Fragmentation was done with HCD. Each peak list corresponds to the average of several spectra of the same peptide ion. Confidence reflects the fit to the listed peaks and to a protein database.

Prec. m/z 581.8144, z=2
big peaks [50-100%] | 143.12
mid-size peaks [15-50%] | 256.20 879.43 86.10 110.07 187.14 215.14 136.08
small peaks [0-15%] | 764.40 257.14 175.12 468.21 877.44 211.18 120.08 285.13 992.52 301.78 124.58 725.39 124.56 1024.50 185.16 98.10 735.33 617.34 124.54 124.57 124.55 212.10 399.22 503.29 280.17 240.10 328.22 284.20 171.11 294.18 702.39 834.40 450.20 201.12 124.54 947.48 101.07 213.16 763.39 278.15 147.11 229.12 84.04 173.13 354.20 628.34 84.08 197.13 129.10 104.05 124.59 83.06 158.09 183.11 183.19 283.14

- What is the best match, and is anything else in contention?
  (+57.02)-LIDFNGGTLR
Assignment confidence: near certain, 99%

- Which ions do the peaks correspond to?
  {"y1 +R": 175.12, "y5": 503.29, "y6 +N": 617.34, "y7 +F": 764.40, "y8 +D": 879.43, "y9 +I": 992.52, "b1 +(+57.02)-L": 171.11, "b2 +I": 284.20, "b3 +D": 399.22, "y1-NH3": 158.09, "a1": 143.12, "a2": 256.20, "internal TL-CO": 187.14, "internal TL-H2O": 197.13, "internal ID-CO": 201.12, "internal TL": 215.14, "internal ID": 229.12, "L/I immonium": 86.10, "F immonium": 120.08}

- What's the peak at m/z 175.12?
  m/z 175.12, ion y1, the last residue (R), charge 1+.

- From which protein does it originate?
  Cytosol non-specific dipeptidase (pepD, P15288), residues 246 to 255.

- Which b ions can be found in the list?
  b1, b2 and b3.